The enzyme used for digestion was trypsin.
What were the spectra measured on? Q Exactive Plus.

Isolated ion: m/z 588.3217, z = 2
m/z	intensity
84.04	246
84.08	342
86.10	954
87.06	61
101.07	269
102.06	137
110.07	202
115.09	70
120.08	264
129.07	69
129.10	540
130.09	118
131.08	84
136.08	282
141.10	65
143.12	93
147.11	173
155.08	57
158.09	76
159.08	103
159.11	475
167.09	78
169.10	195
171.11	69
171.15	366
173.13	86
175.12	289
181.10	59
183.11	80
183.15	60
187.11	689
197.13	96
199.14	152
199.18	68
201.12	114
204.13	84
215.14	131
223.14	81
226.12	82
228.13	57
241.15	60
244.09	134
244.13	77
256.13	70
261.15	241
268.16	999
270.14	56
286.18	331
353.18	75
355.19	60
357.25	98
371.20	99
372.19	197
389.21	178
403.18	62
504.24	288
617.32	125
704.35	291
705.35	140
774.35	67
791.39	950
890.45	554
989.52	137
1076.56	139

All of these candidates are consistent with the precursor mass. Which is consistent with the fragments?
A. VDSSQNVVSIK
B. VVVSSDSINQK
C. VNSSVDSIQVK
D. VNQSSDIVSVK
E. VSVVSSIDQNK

E, i.e. VSVVSSIDQNK. Number of matched b and y ions: 2 for A, 6 for B, 2 for C, 2 for D and 12 for E.

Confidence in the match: probable
Peak assignments: imm Q-NH3 84.04, imm K-NH3 84.08, imm L/I 86.10, imm N 87.06, imm Q 101.07, y1-H2O 129.10, y1-NH3 130.09, y1 147.11, a2 159.11, b2-H2O 169.10, int VV-CO 171.15, int SI-CO 173.13, int SI-H2O 183.11, b2 187.11, int VV 199.14, int SI 201.12, int DQ 244.09, y2-NH3 244.13, y2 261.15, b3-H2O 268.16, b3 286.18, y3-H2O 371.20, y3-NH3 372.19, y3 389.21, int SSID 403.18, y4 504.24, y5 617.32, y6 704.35, y7 791.39, y8 890.45, y9 989.52, y10 1076.56